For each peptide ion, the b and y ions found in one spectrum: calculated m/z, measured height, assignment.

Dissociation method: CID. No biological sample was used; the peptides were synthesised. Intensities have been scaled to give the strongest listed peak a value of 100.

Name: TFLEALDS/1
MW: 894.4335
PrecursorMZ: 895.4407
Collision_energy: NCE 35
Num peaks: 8
405.1980 2 y(4)+
491.2500 6 b(4)+
534.2406 5 y(5)+
562.2871 26 b(5)+
647.3246 20 y(6)+
675.3712 68 b(6)+
790.3981 100 b(7)+
794.3931 4 y(7)+

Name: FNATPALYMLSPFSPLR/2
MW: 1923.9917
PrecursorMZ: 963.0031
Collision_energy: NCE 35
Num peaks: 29
385.2558 7 y(3)+
434.2034 11 b(4)+
472.2878 4 y(4)+
531.2562 2 b(5)+
602.2933 2 b(6)+
619.3562 8 y(5)+
697.8787 10 y(12)++
715.3774 14 b(7)+
716.4090 85 y(6)+
746.4050 25 y(13)++
796.9289 16 y(14)++
803.4410 74 y(7)+
832.4474 9 y(15)++
878.4407 10 b(8)+
889.4689 4 y(16)++
916.5251 31 y(8)+
1009.4811 11 b(9)+
1047.5656 28 y(9)+
1122.5652 29 b(10)+
1209.5973 23 b(11)+
1210.6289 75 y(10)+
1306.6500 2 b(12)+
1323.7130 18 y(11)+
1394.7501 6 y(12)+
1453.7184 3 b(13)+
1491.8029 100 y(13)+
1540.7505 4 b(14)+
1592.8505 4 y(14)+
1637.8032 1 b(15)+

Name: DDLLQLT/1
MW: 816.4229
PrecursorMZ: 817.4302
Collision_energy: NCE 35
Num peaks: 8
344.1452 8 b(3)+
361.2082 5 y(3)+
457.2293 10 b(4)+
474.2922 1 y(4)+
585.2878 15 b(5)+
587.3763 2 y(5)+
698.3719 100 b(6)+
702.4033 2 y(6)+

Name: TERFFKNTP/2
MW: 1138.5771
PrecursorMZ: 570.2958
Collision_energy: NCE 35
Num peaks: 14
217.1183 4 y(2)+
377.2001 3 y(6)++
387.1987 3 b(3)+
405.2189 5 b(6)++
455.2507 8 y(7)++
459.2562 5 y(4)+
462.2403 10 b(7)++
512.7642 100 b(8)++
519.7720 1 y(8)++
534.2671 5 b(4)+
681.3355 19 b(5)+
809.4304 17 b(6)+
923.4734 7 b(7)+
1024.5210 5 b(8)+

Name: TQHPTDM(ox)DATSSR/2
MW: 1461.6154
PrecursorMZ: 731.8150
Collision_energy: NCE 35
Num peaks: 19
349.1830 9 y(3)+
367.1725 25 b(3)+
392.1687 2 y(7)++
450.2307 4 y(4)+
521.2678 11 y(5)+
548.7324 15 y(10)++
601.2432 1 b(11)++
617.2618 73 y(11)++
636.2947 1 y(6)+
680.2998 11 b(6)+
681.2911 2 y(12)++
783.3301 19 y(7)+
898.3571 3 y(8)+
942.3622 13 b(8)+
999.4048 10 y(9)+
1013.3993 4 b(9)+
1096.4575 100 y(10)+
1114.4470 2 b(10)+
1233.5165 9 y(11)+

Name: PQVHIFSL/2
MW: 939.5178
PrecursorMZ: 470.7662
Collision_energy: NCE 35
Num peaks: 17
219.1339 41 y(2)+
226.1186 12 b(2)+
231.6266 3 b(4)++
288.1686 12 b(5)++
325.1870 9 b(3)+
358.2105 6 y(6)++
361.7029 35 b(6)++
366.2024 25 y(3)+
405.2189 100 b(7)++
462.2459 69 b(4)+
479.2864 3 y(4)+
575.3300 68 b(5)+
616.3453 7 y(5)+
715.4138 12 y(6)+
722.3984 62 b(6)+
809.4304 27 b(7)+
843.4723 3 y(7)+

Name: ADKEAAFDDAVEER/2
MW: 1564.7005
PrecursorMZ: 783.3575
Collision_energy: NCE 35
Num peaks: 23
304.1616 15 y(2)+
315.1663 5 b(3)+
433.2041 14 y(3)+
444.2089 23 b(4)+
515.2460 17 b(5)+
532.2725 8 y(4)+
586.2831 25 b(6)+
603.3097 37 y(5)+
690.3255 76 y(12)++
718.3366 41 y(6)+
733.3515 21 b(7)+
747.8390 5 y(13)++
833.3635 54 y(7)+
848.3785 19 b(8)+
963.4054 19 b(9)+
980.4319 100 y(8)+
1034.4425 5 b(10)+
1051.4691 80 y(9)+
1122.5062 80 y(10)+
1133.5110 10 b(11)+
1251.5488 37 y(11)+
1262.5536 11 b(12)+
1391.5962 5 b(13)+

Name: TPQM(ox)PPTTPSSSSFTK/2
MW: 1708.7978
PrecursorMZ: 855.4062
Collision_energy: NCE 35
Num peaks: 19
327.1663 2 b(3)+
474.2017 28 b(4)+
569.2930 1 y(5)+
570.2826 1 y(11)++
618.8090 27 y(12)++
656.3250 1 y(6)+
692.3267 5 y(13)++
756.3560 13 y(14)++
769.3549 3 b(7)+
804.8823 11 y(15)++
840.4098 25 y(8)+
870.4026 4 b(8)+
941.4575 6 y(9)+
1042.5051 1 y(10)+
1139.5579 9 y(11)+
1141.5194 2 b(11)+
1236.6107 100 y(12)+
1383.6461 6 y(13)+
1511.7046 1 y(14)+

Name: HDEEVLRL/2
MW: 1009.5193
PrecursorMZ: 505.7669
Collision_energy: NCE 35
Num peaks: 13
253.0931 70 b(2)+
288.2030 8 y(2)+
382.1357 9 b(3)+
401.2871 12 y(3)+
440.2196 64 b(7)++
500.3555 19 y(4)+
511.1783 4 b(4)+
610.2467 12 b(5)+
629.3981 31 y(5)+
723.3308 7 b(6)+
758.4407 100 y(6)+
873.4677 89 y(7)+
879.4319 3 b(7)+

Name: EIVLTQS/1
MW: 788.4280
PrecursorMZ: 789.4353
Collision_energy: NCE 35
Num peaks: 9
234.1084 1 y(2)+
243.1339 2 b(2)+
335.1561 10 y(3)+
342.2024 11 b(3)+
448.2402 16 y(4)+
455.2864 13 b(4)+
547.3086 15 y(5)+
556.3341 40 b(5)+
684.3926 100 b(6)+

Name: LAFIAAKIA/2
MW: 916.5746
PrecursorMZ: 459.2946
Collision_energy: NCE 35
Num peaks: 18
185.1284 32 b(2)+
203.1390 26 y(2)+
331.2340 18 y(3)+
332.1969 37 b(3)+
358.2287 11 b(7)++
367.2340 76 y(7)++
402.2711 53 y(4)+
402.7525 17 y(8)++
414.7707 82 b(8)++
445.2809 54 b(4)+
473.3082 100 y(5)+
516.3181 34 b(5)+
586.3923 48 y(6)+
587.3552 46 b(6)+
715.4501 83 b(7)+
733.4607 89 y(7)+
804.4978 5 y(8)+
828.5342 69 b(8)+